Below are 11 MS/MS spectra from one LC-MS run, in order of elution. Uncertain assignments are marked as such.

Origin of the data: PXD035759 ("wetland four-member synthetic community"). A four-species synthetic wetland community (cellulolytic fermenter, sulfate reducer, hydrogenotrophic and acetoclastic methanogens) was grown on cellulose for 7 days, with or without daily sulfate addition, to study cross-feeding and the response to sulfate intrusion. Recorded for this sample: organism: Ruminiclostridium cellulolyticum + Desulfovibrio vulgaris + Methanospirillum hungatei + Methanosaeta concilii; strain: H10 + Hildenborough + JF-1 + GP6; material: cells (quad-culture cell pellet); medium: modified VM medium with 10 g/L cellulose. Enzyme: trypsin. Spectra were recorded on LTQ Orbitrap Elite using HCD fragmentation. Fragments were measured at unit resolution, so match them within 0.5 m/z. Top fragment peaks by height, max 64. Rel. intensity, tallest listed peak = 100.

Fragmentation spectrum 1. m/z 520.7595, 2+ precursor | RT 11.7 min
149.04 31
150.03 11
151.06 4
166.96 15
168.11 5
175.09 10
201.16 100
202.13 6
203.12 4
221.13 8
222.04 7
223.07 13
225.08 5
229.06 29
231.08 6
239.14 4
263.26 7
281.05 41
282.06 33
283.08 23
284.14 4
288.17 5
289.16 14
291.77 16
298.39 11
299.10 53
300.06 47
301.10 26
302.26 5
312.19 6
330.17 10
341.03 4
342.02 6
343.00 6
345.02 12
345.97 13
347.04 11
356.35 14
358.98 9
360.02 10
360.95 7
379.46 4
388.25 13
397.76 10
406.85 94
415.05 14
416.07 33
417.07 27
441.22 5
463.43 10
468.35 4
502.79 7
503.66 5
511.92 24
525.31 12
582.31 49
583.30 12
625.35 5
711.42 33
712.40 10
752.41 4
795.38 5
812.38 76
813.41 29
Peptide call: no confident match
Precursor neutral mass: 1039.504 Da

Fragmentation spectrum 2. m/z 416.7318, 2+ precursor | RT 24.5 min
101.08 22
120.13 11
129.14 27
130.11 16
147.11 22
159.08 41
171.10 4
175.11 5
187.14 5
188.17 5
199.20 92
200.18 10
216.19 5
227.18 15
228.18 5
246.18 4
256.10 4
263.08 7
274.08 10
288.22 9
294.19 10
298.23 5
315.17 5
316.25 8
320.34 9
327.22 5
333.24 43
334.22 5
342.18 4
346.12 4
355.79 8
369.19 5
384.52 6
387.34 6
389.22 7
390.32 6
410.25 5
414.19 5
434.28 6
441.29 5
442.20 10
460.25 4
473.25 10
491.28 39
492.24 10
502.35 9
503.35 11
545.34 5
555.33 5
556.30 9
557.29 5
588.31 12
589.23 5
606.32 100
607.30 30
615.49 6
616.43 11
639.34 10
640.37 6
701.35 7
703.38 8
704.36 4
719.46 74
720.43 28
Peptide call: ILDGTWK
Estimated confidence: confident
Next best: nothing close
Calculated mass: 831.4491 Da; Precursor mass error: -0.0 ppm; Intensity explained: 65%; Source protein: Basic membrane lipoprotein (Ccel_1406, B8I1G2); Protein's organism: Ruminiclostridium cellulolyticum; Precursor neutral mass: 831.449 Da
Assignments:
ion	m/z
y1-18	129.14
y1	147.11
immonium W	159.08
a2	199.20
b2	227.18
y4^2+	246.18
y2-18	315.17
y2-17	316.25
y2	333.24
b3	342.18
y3	434.28
y4-18	473.25
y4	491.28
y4 iso1	492.24
y5-18	588.31
y5	606.32
y5 iso1	607.30
y6-18	701.35
y6	719.46
y6 iso1	720.43

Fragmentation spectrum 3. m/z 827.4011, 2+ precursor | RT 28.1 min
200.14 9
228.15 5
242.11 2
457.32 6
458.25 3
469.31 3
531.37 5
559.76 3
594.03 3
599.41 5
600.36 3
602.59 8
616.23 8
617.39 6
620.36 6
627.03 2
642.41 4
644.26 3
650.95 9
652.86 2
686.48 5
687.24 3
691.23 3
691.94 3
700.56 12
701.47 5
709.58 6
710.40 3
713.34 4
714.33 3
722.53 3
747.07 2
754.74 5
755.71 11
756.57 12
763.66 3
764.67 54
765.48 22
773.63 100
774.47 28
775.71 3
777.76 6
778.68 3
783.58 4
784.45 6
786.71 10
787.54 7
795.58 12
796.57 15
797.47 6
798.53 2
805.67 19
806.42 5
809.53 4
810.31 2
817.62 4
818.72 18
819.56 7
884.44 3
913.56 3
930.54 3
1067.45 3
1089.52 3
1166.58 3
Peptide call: no reliable match
Precursor neutral mass: 1652.788 Da

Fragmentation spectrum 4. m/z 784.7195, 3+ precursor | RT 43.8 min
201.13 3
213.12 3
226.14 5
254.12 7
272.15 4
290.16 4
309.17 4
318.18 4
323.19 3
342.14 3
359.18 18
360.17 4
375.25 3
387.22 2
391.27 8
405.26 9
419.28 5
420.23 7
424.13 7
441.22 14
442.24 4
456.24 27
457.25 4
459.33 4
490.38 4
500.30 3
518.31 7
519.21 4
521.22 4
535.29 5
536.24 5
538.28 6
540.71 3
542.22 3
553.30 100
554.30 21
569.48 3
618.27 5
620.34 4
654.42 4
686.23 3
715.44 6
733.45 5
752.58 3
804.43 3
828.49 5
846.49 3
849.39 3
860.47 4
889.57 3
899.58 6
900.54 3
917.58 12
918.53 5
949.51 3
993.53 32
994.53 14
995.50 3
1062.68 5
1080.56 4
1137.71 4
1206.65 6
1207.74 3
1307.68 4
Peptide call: no reliable match
Precursor neutral mass: 2351.137 Da

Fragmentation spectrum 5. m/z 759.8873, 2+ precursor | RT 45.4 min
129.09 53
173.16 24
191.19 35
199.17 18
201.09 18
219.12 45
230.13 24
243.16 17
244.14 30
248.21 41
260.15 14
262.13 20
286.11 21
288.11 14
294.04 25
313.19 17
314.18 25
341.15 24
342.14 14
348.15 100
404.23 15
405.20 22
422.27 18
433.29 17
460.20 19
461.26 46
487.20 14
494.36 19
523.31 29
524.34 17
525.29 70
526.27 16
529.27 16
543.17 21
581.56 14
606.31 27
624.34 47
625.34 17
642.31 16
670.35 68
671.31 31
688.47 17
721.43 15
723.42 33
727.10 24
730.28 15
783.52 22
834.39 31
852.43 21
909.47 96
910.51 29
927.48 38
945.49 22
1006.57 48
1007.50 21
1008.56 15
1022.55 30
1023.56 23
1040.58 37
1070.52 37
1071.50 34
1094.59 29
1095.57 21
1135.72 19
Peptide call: unassigned
Precursor neutral mass: 1517.760 Da

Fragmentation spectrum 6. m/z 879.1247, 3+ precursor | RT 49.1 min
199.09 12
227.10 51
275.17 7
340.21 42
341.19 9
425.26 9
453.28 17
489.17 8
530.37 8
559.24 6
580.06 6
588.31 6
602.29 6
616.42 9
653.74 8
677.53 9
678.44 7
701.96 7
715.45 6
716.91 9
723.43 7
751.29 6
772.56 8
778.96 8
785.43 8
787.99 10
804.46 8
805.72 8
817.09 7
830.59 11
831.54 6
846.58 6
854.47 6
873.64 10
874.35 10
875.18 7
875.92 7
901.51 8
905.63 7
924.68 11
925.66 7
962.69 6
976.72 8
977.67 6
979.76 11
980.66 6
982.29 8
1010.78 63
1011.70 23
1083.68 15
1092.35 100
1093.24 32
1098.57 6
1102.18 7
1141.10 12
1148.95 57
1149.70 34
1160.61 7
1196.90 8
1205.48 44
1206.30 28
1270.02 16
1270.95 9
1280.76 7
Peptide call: unidentified
Precursor neutral mass: 2634.352 Da

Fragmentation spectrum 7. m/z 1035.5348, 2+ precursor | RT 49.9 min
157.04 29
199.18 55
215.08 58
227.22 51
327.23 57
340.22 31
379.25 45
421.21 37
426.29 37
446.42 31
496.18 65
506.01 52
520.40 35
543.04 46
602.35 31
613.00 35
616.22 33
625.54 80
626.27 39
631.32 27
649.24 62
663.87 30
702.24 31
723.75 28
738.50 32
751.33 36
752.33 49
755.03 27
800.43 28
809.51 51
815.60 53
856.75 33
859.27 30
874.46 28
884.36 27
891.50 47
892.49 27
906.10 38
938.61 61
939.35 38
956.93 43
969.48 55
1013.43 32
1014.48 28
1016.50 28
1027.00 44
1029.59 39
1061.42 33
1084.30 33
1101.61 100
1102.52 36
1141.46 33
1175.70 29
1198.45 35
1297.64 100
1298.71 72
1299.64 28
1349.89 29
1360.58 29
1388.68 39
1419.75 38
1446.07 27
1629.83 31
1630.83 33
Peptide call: LLLTPLADGYEASTSVYEK
Estimated confidence: likely
Next best: nothing close
Precursor neutral mass: 2069.055 Da
Assignments:
ion	m/z
a2	199.18
b2	227.22
b3	340.22
y5	625.54
y15^2+	815.60
y8	884.36
y9	1013.43
parent-18^2+	1027.00
y13	1419.75
b14	1446.07
y15	1629.83
y15 iso1	1630.83

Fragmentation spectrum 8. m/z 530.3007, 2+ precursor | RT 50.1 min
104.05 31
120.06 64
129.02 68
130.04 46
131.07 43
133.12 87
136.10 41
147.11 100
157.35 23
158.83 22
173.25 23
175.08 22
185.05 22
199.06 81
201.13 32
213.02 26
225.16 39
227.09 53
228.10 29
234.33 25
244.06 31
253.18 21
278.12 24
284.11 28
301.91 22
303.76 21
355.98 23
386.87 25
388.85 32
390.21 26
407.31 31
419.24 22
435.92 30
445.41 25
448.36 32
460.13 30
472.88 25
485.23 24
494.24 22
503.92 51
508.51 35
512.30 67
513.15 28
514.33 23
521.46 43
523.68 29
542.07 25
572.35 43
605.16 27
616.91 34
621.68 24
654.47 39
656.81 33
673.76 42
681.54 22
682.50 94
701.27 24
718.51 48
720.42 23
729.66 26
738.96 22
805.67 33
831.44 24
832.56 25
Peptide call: none found
Precursor neutral mass: 1058.587 Da

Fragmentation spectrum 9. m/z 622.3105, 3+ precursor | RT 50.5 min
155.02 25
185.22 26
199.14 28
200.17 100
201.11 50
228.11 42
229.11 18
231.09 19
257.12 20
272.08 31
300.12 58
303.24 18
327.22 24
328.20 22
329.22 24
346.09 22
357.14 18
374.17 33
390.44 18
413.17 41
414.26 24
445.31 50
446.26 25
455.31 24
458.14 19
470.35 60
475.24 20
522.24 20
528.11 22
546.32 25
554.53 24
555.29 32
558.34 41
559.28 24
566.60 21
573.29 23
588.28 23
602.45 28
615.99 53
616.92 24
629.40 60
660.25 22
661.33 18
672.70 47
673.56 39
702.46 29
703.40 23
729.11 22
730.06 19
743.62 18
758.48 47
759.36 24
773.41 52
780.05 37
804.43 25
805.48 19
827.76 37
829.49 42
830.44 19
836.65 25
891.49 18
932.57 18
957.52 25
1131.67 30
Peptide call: unknown
Precursor neutral mass: 1863.910 Da

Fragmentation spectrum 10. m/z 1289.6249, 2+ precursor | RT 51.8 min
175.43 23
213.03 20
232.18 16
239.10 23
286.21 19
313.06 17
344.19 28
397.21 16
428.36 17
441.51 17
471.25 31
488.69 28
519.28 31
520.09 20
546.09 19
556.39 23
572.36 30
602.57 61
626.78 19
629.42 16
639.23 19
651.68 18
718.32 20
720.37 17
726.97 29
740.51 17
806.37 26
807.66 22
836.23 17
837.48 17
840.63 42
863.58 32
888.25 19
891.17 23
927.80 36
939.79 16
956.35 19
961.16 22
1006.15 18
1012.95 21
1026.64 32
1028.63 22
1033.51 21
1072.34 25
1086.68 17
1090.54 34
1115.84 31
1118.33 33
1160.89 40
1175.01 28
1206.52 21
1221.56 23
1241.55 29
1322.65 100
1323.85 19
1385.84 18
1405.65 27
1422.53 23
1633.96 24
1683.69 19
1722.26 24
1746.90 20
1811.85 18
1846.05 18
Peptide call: ELTPDLVIM[+15.9949]DITMPEM[+15.9949]DGVTAVR
Estimated confidence: probable
Next best: nothing close
Calculated mass: 2577.2376 Da; Precursor mass error: -0.9 ppm; Intensity explained: 28%; Source protein: Stage 0 sporulation protein A homolog (Ccel_2037, B8I3P0); Protein's organism: Ruminiclostridium cellulolyticum; Precursor neutral mass: 2577.235 Da
Assignments:
ion	m/z
b3	344.19
y4-18	428.36
b5	556.39
y6 or y11-18^2+	602.57
y13^2+	718.32
a7	740.51
y15-18^2+	840.63
b8-18	863.58
b9	1028.63
y10	1090.54
y20^2+	1118.33
y11	1221.56
y12	1322.65

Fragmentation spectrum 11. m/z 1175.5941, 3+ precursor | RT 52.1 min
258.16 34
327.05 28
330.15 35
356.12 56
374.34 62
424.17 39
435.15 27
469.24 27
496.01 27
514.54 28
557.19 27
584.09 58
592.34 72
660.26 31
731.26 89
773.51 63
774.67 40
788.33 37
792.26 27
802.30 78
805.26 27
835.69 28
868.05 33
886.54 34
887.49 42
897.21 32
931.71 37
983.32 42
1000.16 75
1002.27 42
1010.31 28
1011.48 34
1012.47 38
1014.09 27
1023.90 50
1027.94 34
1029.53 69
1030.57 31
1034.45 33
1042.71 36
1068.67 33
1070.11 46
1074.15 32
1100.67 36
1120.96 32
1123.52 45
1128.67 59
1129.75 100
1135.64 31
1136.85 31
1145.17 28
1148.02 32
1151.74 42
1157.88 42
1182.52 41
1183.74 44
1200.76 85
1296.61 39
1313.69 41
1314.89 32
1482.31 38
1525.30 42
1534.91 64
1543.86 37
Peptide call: no confident match
Precursor neutral mass: 3523.760 Da